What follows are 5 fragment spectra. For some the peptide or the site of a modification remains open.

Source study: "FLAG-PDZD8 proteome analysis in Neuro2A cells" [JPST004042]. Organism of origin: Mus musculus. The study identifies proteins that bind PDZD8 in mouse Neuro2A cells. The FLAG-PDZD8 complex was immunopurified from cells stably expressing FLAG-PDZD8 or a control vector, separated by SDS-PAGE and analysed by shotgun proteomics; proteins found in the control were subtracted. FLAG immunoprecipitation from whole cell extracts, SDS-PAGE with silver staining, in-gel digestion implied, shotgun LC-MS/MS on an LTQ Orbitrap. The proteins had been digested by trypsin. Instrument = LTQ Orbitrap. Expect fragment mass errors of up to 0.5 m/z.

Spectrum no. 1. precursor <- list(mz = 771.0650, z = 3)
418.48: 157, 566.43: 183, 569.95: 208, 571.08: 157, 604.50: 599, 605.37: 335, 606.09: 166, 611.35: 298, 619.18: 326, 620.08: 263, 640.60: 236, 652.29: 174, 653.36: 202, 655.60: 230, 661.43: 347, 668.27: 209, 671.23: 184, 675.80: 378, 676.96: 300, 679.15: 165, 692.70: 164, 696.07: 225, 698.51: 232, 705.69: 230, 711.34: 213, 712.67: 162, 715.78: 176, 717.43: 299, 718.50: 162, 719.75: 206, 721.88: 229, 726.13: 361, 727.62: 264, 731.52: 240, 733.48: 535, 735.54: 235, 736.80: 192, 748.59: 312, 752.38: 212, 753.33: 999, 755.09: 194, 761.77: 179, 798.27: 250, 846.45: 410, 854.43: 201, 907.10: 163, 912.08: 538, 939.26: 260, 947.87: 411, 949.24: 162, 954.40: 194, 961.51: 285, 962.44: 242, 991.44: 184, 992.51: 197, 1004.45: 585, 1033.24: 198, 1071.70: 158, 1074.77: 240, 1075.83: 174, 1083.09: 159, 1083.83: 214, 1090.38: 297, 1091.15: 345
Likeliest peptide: [+57.0215]-VAEEHAPSIVFIDEIDAIGTK (confidence 35%); VAEEH[+57.0215]APSIVFIDEIDAIGTK (confidence 20%); VAEE[+57.0215]HAPSIVFIDEIDAIGTK (confidence 5%); VAE[+57.0215]EHAPSIVFIDEIDAIGTK (confidence 5%)
The fragments leave the site open.
Ion assignments, assuming the first: 604.50 -> y6, 717.43 -> y7, 846.45 -> y8, 961.51 -> y9, 611.35 -> y11^2+, 991.44 -> b9, 619.18 -> b11^2+, 675.80 -> b12^2+, 733.48 -> b13^2+, 854.43 -> b15^2+, 912.08 -> b16^2+, 947.87 -> b17^2+, 1004.45 -> b18^2+, 1083.09 -> b20^2+, 718.50 -> y7 13C

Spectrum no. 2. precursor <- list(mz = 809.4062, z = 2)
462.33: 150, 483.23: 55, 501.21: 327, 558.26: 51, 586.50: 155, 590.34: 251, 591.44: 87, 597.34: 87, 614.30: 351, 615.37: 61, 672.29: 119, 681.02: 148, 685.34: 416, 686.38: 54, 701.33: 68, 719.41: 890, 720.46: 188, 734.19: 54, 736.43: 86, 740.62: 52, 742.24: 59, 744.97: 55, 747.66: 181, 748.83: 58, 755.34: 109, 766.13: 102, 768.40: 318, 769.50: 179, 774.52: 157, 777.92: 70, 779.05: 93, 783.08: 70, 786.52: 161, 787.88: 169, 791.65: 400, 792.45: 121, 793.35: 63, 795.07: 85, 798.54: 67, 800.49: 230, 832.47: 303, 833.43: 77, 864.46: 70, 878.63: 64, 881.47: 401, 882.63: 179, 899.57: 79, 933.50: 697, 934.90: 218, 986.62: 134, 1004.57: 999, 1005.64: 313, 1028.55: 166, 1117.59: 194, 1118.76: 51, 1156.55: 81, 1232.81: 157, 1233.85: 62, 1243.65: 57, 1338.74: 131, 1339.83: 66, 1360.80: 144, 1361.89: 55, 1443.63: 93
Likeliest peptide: [+57.0215]-AEQDIATLEQSISR (confidence 85%); AE[+57.0215]QDIATLEQSISR (confidence 5%)
The fragments leave the site open.
Molecular formula: C66H112N20O27; Monoisotopic mass: 1616.8006 Da; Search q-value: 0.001
Ion assignments, assuming the first: 462.33 -> y4, 590.34 -> y5, 719.41 -> y6, 832.47 -> y7, 933.50 -> y8, 1004.57 -> y9, 1117.59 -> y10, 1232.81 -> y11, 1360.80 -> y12, 681.02 -> y12^2+, 501.21 -> b4, 614.30 -> b5, 685.34 -> b6, 786.52 -> b7, 899.57 -> b8, 1028.55 -> b9, 1156.55 -> b10, 1243.65 -> b11, 1443.63 -> b13, 701.33 -> y6-H2O, 986.62 -> y9-H2O, 736.43 -> y13-H2O^2+, 483.23 -> b4-H2O, 597.34 -> b5-NH3, 768.40 -> b7-H2O, 881.47 -> b8-H2O, 1338.74 -> b12-H2O, 800.49 -> parent-H2O^2+, 591.44 -> y5 13C, 615.37 -> b5 13C, 686.38 -> b6 13C, 720.46 -> y6 13C, 769.50 -> b7-H2O 13C, 833.43 -> y7 13C, 882.63 -> b8-H2O 13C, 1005.64 -> y9 13C, 1118.76 -> y10 13C, 1233.85 -> y11 13C, 1339.83 -> b12-H2O 13C, 1361.89 -> y12 13C

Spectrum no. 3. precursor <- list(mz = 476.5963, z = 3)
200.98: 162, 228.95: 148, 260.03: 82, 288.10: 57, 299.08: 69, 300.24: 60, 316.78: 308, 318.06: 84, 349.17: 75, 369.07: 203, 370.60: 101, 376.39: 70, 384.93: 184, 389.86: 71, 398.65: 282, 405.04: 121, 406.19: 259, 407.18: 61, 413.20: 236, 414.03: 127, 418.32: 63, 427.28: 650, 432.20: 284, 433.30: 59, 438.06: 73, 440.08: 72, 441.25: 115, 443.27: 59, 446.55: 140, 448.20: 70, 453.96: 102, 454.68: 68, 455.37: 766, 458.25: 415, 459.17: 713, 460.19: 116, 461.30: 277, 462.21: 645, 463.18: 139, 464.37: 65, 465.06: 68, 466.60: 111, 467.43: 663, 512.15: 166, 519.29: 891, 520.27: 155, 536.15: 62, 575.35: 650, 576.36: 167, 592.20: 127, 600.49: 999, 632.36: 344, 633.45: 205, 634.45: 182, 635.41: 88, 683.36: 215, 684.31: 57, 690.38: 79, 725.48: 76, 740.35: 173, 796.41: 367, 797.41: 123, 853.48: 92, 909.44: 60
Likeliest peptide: DIKPDNLLLD[+57.0215]SK (confidence 65%)
Ion assignments: 406.19 -> y3, 519.29 -> y4, 632.36 -> y5, 316.78 -> y5^2+, 600.49 -> y10^2+, 683.36 -> b6, 796.41 -> b7, 398.65 -> b7^2+, 909.44 -> b8, 455.37 -> b8^2+, 389.86 -> b7-H2O^2+, 407.18 -> y3 13C, 520.27 -> y4 13C, 684.31 -> b6 13C, 797.41 -> b7 13C

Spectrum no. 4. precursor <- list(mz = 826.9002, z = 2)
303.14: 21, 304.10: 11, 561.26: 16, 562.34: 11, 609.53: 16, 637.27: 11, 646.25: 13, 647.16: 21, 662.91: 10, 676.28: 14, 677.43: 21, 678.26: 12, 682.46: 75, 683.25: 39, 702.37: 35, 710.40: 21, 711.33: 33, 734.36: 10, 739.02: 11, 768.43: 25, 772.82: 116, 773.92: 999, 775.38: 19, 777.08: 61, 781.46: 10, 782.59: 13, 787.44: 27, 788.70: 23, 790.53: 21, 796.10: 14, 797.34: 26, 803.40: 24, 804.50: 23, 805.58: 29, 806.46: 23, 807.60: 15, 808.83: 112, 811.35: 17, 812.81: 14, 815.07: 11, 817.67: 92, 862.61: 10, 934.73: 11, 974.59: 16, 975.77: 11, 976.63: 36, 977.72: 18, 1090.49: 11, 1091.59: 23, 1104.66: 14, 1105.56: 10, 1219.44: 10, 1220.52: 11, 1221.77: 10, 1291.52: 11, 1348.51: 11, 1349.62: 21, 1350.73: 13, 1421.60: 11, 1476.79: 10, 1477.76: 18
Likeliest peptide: RFSEGTSADR[+0.9840]EIQR (confidence 25%); RFSEGTSADREIQ[+0.9840]R (confidence 10%)
The fragments leave the site open.
Ion assignments, assuming the first: 303.14 -> y2, 702.37 -> y5, 1349.62 -> y12, 1091.59 -> b10-NH3

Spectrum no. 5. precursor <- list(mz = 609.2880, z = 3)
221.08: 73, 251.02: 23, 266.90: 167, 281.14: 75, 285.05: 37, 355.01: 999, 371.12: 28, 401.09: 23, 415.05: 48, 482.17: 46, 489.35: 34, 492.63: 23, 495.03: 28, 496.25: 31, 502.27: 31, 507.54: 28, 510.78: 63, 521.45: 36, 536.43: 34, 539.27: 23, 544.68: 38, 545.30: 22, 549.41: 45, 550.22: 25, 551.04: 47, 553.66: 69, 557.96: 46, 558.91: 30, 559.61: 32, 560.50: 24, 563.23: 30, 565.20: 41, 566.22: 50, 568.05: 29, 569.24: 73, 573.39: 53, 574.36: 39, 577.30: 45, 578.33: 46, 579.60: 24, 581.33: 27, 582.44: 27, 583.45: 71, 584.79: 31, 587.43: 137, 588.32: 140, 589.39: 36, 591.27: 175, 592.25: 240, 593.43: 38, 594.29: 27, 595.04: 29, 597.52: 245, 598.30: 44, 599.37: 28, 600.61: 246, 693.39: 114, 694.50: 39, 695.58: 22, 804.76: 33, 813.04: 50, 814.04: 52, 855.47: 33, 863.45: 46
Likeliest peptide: [+57.0215]-GSSQREFNGLGDC[+57.0215]LTK (confidence 35%)
Ion assignments: 521.45 -> y4, 693.39 -> y6, 863.45 -> y8, 573.39 -> b5, 694.50 -> y6 13C